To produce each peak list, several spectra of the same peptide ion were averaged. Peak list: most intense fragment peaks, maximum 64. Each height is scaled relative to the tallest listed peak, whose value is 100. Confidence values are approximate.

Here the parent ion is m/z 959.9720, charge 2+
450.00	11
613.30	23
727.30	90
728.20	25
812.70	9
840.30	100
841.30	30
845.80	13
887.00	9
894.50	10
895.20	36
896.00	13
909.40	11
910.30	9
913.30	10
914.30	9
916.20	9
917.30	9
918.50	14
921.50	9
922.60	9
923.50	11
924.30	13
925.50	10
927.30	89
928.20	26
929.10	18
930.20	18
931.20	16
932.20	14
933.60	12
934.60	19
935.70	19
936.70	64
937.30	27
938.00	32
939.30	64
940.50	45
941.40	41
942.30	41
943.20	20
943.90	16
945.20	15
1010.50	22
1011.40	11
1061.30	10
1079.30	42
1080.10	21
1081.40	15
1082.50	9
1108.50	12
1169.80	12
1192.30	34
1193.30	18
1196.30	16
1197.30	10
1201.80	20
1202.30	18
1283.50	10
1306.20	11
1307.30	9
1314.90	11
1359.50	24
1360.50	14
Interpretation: LDAFIYDAAVLNYM(+15.99)AGR
Confidence: firm
Modified residues: oxidation on M14; Elemental formula: C87H131N21O26S; Calculated mass: 1917.9295 Da; Taxon: Rattus norvegicus
Peak assignments: 450.00 y4, 613.30 y5, 727.30 y6, 840.30 y7, 939.30 y8, 1010.50 y9, 1081.40 y10, 1196.30 y11, 1359.50 y12, 845.80 y15++, 909.40 b8, 1079.30 b10, 1192.30 b11, 728.20 y6 isotope, 841.30 y7 isotope, 1011.40 y9 isotope, 1082.50 y10 isotope, 1193.30 b11 isotope, 1197.30 y11 isotope, 1360.50 y12 isotope

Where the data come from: In terms of species, the sample is from Rattus norvegicus. Dissociation method: CID. The fragment scans are low resolution (about ±0.5 m/z).